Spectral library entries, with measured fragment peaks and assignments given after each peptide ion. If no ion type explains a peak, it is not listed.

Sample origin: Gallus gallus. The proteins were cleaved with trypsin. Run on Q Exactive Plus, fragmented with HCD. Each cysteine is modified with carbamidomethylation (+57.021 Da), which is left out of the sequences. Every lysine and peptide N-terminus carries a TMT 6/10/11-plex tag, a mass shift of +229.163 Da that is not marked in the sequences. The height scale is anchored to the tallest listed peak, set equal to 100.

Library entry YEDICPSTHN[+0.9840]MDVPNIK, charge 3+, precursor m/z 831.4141
110.071 73 imm H
133.043 13 imm C(cam)
136.076 11 imm Y
230.170 84 intact tag
253.093 9 internal HN[+0.9840]
376.276 44 y(1)
393.232 12 b(1)
489.357 12 y(2)
637.301 37 b(3)
649.347 7 y(9) 2+
666.801 8 b(9) 2+
700.454 100 y(4)
724.325 24 b(10) 2+
750.385 31 b(4)
799.520 13 y(5)
838.345 8 b(12)-H2O 2+
847.354 47 b(12) 2+
882.415 11 a(5)
896.881 7 b(13) 2+
910.414 49 b(5)
914.549 9 y(6)
1045.580 24 y(7)
1066.499 6 a(7)
1094.499 11 b(7)
1160.609 23 y(8)
1167.558 7 a(8)
1177.531 11 b(8)-H2O
1195.535 16 b(8)
Confidence in the match: 99%